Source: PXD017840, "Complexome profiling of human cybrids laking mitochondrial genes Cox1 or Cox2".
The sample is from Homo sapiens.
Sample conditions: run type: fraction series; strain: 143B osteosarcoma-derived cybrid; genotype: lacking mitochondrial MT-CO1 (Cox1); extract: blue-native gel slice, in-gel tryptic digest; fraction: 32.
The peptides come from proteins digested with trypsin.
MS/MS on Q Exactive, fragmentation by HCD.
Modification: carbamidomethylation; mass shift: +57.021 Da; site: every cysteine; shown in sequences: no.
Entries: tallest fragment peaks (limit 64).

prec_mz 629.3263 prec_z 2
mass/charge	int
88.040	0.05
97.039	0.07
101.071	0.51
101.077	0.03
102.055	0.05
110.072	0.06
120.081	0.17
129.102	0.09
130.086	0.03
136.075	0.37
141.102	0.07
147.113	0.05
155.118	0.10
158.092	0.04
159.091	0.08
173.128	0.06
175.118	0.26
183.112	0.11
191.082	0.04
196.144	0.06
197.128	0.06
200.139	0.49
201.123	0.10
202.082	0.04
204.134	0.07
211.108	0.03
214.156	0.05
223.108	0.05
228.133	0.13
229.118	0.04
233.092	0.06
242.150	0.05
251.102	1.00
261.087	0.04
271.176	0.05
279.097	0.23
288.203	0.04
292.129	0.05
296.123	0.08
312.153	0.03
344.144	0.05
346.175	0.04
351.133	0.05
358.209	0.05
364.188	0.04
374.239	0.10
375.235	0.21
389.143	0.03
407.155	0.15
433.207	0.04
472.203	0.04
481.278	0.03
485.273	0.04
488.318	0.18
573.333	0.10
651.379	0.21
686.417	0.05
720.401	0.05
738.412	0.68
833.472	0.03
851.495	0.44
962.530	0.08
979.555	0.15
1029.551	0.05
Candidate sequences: {"DYQLSYLSLR": "very high, 99%"}
PTMs: none
Calculated mass: 1256.6401 Da
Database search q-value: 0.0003
Order not fixed by the main ion series: D1-Y2
Marked peaks:
m/z 88.040: a1
m/z 101.071: imm. Q
m/z 136.075: imm. Y
m/z 158.092: y1-NH3
m/z 173.128: int. LS-CO
m/z 175.118: y1
m/z 183.112: int. LS-H2O
m/z 201.123: int. LS
m/z 214.156: int. QL-CO
m/z 242.150: int. QL
m/z 251.102: a2
m/z 261.087: b2-H2O
m/z 271.176: y2-NH3
m/z 279.097: b2
m/z 288.203: y2
m/z 292.129: int. YQ
m/z 346.175: int. LSY-H2O
m/z 358.209: y3-NH3
m/z 364.188: int. LSY
m/z 375.235: y3
m/z 389.143: b3-H2O
m/z 407.155: b3
m/z 481.278: y8-H2O 2+
m/z 488.318: y4
m/z 651.379: y5
m/z 720.401: y6-H2O
m/z 738.412: y6
m/z 851.495: y7
m/z 962.530: y8-NH3
m/z 979.555: y8